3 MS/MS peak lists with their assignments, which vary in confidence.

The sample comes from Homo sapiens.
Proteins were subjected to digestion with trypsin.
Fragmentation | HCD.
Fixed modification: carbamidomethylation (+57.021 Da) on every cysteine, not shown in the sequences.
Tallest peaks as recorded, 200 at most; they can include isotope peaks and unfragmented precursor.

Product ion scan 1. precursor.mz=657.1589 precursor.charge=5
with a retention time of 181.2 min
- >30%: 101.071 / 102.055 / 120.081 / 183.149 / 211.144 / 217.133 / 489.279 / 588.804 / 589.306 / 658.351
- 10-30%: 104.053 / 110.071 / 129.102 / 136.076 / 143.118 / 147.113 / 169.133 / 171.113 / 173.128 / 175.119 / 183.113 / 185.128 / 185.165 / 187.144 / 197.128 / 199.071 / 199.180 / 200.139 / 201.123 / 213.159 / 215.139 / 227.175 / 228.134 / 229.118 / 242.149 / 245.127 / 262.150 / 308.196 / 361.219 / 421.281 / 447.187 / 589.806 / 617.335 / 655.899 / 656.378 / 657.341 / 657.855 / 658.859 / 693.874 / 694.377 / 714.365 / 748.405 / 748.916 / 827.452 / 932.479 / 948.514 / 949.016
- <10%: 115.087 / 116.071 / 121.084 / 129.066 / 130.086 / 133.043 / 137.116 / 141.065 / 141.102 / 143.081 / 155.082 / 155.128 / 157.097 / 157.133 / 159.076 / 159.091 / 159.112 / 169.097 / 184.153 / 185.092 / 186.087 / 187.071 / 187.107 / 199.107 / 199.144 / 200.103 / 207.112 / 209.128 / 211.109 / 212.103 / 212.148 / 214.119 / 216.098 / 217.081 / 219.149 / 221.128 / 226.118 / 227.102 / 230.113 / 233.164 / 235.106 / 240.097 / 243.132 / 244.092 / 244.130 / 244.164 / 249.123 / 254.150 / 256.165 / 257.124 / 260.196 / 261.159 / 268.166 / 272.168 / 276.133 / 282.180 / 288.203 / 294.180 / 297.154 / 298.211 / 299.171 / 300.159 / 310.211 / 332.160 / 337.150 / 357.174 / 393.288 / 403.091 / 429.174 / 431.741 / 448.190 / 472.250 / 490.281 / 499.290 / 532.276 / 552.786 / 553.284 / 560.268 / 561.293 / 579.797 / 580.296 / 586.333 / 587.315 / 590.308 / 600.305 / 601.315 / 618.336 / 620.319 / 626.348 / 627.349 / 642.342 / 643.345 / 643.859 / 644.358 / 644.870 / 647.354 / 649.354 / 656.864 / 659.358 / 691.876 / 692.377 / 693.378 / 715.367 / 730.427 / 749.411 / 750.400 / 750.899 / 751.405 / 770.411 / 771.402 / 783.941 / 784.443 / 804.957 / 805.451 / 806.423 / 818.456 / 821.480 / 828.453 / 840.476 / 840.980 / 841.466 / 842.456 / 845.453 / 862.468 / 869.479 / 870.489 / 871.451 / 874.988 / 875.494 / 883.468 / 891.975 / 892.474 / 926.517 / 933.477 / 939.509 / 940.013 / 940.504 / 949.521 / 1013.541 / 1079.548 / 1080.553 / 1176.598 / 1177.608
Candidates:
1. LPPLPSLTSQPHQVLASEPIPFSDLQQVSR | confident, 99%
Marked peaks: 120.081 imm F, 183.149 a2, 588.804 y10^2, 211.144 b2, 102.055 imm E, 589.306 y10^2+i, 489.279 y4, 101.071 imm Q, 201.123 int. SL, 185.128 int. LA, 228.134 int. QV, 175.119 y1, 447.187 int. PFSD, 245.127 y2-NH3, 262.150 y2, 308.196 b3, 361.219 y3, 173.128 int. SL-CO, 932.479 y8, 421.281 b4, 200.139 int. QV-CO, 215.139 int. LT, 617.335 y5, 242.149 int. LQ, 949.016 b18^2+i, 197.128 int. LT-H2O, 229.118 int. DL, 948.514 b18^2, 185.165 int. VL-CO, 693.874 y12^2, 183.113 int. SL-H2O, 213.159 int. VL, 199.071 int. SE-H2O, 187.144 int. LT-CO, 589.806 y10^2+2i, 110.071 imm H, 694.377 y12^2+i, 840.476 b16^2, 1176.598 y10, 874.988 b17-H2O^2, 490.281 y4+i, 157.133 int. LA-CO, 933.477 y8+i, 217.081 int. SE, 332.160 int. PFS, 875.494 b17-H2O^2+i, 235.106 int. FS, 1079.548 y9, 939.509 b18-H2O^2, 187.107 int. VS, 157.097 int. PS-CO, 845.453 y7, 580.296 y10-NH3^2, 949.521 b18^2+2i, 121.084 imm F+i, 805.451 b15^2+i, 600.305 y5-NH3, 590.308 y10^2+3i, 159.076 int. AS, 199.107 int. EP-CO, 472.250 y4-NH3, 1177.608 y10+i, 448.190 int. PFSD+i, 227.102 int. EP, 560.268 int. PFSDL, 393.288 a4, 730.427 y6, 940.013 b18-H2O^2+i, 184.153 a2+i, 185.092 int. PS, 159.112 int. VS-CO, 840.980 b16^2+i, 226.118 int. QP, 169.097 int. VS-H2O, 207.112 int. FS-CO, 804.957 b15^2, 212.148 b2+i, 357.174 int. DLQ, 618.336 y5+i, 579.797 y10-H2O^2, 216.098 int. SQ, 1080.553 y9+i, 141.065 int. AS-H2O, 257.124 int. QQ

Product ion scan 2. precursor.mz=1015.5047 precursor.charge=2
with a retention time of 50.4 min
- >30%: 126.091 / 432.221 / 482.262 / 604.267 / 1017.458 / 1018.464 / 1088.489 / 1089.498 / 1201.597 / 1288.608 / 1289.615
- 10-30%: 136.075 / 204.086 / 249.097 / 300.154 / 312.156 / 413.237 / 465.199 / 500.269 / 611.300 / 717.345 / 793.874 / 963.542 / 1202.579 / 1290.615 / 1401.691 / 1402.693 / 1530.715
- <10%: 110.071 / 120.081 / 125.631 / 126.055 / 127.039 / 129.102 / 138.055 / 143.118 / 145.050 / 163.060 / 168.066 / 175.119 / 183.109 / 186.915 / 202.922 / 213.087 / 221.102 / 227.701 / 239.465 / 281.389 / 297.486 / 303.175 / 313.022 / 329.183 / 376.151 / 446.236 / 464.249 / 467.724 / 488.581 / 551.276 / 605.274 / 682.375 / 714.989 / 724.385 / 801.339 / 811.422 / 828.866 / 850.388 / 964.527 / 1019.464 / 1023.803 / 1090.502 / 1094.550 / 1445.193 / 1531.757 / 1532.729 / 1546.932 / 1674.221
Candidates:
1. (+42.01)-ESLKELSLAGNELGDEGAR | leaning, 75%
2. ESLK(+42.01)ELSLAGNELGDEGAR | doubtful, 25%
The peaks do not settle the modification site.
Marked peaks (top candidate): 1017.458 y10, 1088.489 y11, 1288.608 y13, 1089.498 y11+i, 1018.464 y10+i, 1289.615 y13+i, 604.267 y6, 482.262 b4-H2O, 1201.597 y12, 432.221 y4, 500.269 b4, 1530.715 y15, 611.300 b5-H2O, 1401.691 y14, 300.154 int. ELG, 717.345 y7, 1402.693 y14+i, 1290.615 y13+2i, 1090.502 y11+2i, 724.385 b6-H2O, 1019.464 y10+2i, 303.175 y3, 175.119 y1, 811.422 b7-H2O, 605.274 y6+i, 329.183 int. SLAG

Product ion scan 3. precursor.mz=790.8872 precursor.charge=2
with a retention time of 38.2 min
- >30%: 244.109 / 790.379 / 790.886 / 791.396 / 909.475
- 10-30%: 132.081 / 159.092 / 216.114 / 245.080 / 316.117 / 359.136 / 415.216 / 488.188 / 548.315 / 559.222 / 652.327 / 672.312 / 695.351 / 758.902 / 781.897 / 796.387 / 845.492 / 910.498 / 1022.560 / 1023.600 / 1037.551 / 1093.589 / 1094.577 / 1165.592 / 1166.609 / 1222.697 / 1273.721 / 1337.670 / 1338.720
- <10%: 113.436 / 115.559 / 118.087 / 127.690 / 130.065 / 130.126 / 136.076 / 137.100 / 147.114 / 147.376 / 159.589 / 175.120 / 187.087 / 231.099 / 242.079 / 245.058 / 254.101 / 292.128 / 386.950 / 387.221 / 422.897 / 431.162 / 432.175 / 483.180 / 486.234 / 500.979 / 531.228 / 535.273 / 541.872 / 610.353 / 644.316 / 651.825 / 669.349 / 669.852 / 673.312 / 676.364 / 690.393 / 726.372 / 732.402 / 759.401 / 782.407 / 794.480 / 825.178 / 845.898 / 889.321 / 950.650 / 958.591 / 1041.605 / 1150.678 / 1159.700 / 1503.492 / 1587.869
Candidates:
1. GWDEALLTM(+15.99)SKGEK | confident, 99%
Marked peaks: 790.886 precursor^2, 909.475 y8, 244.109 b2, 216.114 a2, 1022.560 y9, 796.387 y7, 1337.670 y12, 359.136 b3, 1093.589 y10, 316.117 int. DEA, 159.092 imm W, 781.897 precursor-H2O^2, 559.222 b5, 672.312 b6, 488.188 b4, 695.351 y6, 548.315 y5, 673.312 b6+i, 669.349 y12^2, 644.316 b12-H2O^2, 147.114 y1, 431.162 int. WDE